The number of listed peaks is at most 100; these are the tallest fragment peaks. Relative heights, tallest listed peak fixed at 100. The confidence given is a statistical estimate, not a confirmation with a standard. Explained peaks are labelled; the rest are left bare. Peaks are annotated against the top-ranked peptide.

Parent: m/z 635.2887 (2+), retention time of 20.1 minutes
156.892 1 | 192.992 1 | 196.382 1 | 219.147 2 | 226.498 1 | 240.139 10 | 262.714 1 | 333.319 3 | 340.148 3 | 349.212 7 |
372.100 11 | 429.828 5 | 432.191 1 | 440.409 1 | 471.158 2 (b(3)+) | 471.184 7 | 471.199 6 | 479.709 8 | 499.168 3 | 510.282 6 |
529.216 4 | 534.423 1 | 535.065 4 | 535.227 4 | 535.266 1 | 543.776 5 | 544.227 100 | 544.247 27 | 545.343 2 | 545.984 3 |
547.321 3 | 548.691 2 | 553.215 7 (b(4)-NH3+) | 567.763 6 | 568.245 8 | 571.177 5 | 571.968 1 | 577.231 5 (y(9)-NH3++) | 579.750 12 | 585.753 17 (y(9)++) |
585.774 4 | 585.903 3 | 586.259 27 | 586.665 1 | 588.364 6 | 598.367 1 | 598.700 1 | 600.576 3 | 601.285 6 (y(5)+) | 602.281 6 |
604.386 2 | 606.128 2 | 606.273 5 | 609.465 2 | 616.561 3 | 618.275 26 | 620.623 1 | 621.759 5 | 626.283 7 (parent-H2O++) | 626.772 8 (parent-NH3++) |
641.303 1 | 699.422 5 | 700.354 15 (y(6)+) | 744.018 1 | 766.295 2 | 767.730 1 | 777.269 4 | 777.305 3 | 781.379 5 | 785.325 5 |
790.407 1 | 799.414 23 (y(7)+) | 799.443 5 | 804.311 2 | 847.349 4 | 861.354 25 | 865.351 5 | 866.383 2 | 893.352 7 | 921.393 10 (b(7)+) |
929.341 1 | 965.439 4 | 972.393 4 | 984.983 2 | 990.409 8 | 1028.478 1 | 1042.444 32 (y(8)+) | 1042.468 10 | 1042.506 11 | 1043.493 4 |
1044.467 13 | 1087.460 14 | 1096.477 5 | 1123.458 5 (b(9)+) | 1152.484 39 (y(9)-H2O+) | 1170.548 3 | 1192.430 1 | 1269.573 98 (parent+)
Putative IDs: {"VQY(+79.97)VVDHAMK": "confident"}
Modifications: phosphorylation on Y3
Molecular formula: C53H85N14O18PS
Calculated mass: 1268.5625 Da
Backbone bonds with an ion: 7 of 9
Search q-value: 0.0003
Protein match: Anaphase-promoting complex subunit 1 (ANAPC1, Q9H1A4)
Protein's organism: Homo sapiens
Neutral mass: 1268.563 Da

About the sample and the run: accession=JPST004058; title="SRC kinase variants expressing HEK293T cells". Material from Homo sapiens was analysed. Recorded for this sample: strain: HEK293T; material: cell lysate; extract: TiO2 phosphopeptide enrichment. Cleaved with trypsin.